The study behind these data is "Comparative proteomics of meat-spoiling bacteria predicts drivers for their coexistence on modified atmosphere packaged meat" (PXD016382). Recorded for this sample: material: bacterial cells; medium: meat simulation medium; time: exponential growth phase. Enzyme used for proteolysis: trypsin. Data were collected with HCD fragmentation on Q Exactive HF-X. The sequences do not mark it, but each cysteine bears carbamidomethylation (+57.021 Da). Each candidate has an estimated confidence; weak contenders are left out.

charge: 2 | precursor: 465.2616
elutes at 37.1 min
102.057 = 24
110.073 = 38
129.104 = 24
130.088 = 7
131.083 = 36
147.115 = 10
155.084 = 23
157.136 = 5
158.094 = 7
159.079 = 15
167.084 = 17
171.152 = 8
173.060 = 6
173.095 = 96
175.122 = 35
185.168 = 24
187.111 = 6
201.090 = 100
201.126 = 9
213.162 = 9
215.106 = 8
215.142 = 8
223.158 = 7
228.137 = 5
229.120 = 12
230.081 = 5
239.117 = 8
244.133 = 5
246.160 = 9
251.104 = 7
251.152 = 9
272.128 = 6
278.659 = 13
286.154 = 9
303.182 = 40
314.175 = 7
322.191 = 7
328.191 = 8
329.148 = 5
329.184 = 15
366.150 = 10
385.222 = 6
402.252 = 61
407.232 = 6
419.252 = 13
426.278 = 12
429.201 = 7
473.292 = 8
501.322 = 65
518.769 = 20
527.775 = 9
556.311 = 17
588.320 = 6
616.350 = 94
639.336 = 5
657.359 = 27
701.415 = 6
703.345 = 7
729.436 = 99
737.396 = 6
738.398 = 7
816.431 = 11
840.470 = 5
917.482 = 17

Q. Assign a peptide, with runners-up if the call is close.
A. AELDVVGAR
Certainty: secure, 99%
Alternatives: nothing close

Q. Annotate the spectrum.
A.
Imm-E	102.057
y1-NH3	158.094
a2	173.095
y1	175.122
int. DV-CO	187.111
b2	201.090
int. LD-CO	201.126
int. DV	215.106
int. VGA	228.137
int. LD	229.120
y2	246.160
y3-NH3	286.154
y3	303.182
b3	314.175
int. LDV	328.191
y4-NH3	385.222
y4	402.252
b4	429.201
y5	501.322
y6	616.350
y7	729.436
b8-H2O	737.396
y8-H2O	840.470

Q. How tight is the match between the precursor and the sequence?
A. The error is +11.7 ppm relative to the theoretical m/z of 465.2562.

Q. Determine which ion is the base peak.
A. Identity of m/z 201.090: b2 - the first 2 residues (AE), charge 1+.